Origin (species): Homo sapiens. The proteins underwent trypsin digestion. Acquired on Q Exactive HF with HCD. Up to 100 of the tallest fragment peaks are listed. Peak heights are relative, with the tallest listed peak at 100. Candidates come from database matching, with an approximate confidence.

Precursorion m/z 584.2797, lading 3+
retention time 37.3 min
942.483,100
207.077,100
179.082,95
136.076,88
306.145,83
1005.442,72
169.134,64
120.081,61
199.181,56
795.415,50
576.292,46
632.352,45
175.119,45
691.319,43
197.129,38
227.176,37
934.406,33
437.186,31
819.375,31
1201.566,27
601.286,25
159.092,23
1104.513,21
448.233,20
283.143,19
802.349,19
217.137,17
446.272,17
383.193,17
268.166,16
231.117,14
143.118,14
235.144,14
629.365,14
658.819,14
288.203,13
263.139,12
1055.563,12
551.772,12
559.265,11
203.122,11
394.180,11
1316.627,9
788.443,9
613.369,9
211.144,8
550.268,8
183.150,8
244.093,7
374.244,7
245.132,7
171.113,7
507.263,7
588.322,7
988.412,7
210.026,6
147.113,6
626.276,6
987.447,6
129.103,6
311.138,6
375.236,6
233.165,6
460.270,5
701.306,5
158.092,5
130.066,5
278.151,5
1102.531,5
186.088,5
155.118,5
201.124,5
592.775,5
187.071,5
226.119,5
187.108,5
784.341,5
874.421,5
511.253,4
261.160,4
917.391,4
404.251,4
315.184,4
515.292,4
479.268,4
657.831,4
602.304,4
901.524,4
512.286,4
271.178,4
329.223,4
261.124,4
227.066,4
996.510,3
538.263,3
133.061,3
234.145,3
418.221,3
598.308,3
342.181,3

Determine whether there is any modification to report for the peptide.
Yes, this peptide has carbamylation on the N-terminus and carbamidomethylation on C12.

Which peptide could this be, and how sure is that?
[+43.0058]-YVMLPVADQDQC[+57.0215]IR
Posterior probability: 90%
Other contenders: none found

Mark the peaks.
y1 (175.12), y2 (288.20), y3 (448.23), y4 (576.29), y5 (691.32), y6 (819.38), y7 (934.41), y8 (1005.44), y9 (1104.51), y10 (1201.57), y10++ (601.29), y11++ (657.83), b1 (207.08), b2 (306.15), b3 (437.19), b4 (550.27), y1-NH3 (158.09), y2-NH3 (271.18), y4-NH3 (559.27), y6-NH3 (802.35), y8-NH3 (988.41), y10-NH3++ (592.78), a1 (179.08), a2 (278.15), VA-CO internal (143.12), PV-CO internal (169.13), VA internal (171.11), LP-CO internal (183.15), AD internal (187.07), PV internal (197.13), VM-CO internal (203.12), LP internal (211.14), ML-CO internal (217.14), VM internal (231.12), DQ internal (244.09), ML internal (245.13), PVA internal (268.17), PVAD internal (383.19), PVADQ internal (511.25), PVADQD internal (626.28), Y immonium (136.08)

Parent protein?
Haptoglobin (HP, P00738), residues 298 to 311.

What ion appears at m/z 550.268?
m/z 550.268 represents b4, namely the first 4 residues (YVML), charge 1+.